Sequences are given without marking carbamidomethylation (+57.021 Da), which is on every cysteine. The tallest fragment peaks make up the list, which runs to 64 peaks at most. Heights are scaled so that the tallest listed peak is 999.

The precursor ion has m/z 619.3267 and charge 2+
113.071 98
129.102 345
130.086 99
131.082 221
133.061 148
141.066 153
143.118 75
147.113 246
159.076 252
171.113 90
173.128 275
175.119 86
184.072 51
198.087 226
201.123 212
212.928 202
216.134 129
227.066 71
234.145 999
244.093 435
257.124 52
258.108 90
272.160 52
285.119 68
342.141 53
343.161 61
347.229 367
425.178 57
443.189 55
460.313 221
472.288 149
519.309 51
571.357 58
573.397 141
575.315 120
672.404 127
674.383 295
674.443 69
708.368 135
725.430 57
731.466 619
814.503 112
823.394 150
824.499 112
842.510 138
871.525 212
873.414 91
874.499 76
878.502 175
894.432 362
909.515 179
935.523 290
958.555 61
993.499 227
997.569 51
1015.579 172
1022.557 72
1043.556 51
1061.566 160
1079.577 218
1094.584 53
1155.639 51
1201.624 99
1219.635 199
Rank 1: GTGSGM[Oxidation]GTLLISK (confidence 0.50); GTGSGM[Oxidation]GTLLLSK (confidence 0.50)
Fragment ions (best match): y1-H2O = 129.102, y1-NH3 = 130.086, a2 = 131.082, b2-H2O = 141.066, y1 = 147.113, b2 = 159.076, int(IS-CO) = 173.128, b3-H2O = 198.087, int(IS) = 201.123, y2-H2O = 216.134, y2 = 234.145, int(GTL) = 272.160, b4-H2O = 285.119, b5-H2O = 342.141, y3 = 347.229, b6-CH4SO = 443.189, y4 = 460.313, y5 = 573.397, y6 = 674.443, y7 = 731.466, y8-CH4SO = 814.503, y9-CH4SO = 871.525, b10-H2O = 873.414, y8 = 878.502, y9 = 935.523, y10-CH4SO = 958.555, y11-CH4SO = 1015.579, y10 = 1022.557, y11-H2O = 1061.566, y11 = 1079.577

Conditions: The biological material was derived from Homo sapiens. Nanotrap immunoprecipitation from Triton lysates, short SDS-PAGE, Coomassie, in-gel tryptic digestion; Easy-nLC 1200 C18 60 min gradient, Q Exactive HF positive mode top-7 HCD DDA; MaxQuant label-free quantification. Experimental condition: strain: U2OS; material: cell lysate pull-down (bound fraction); extract: nanotrap immunoprecipitation. The proteins underwent trypsin digestion. Tandem mass spectra were obtained on Q Exactive HF. Fragment peaks have been charge-reduced to 1+ wherever their charge could be determined.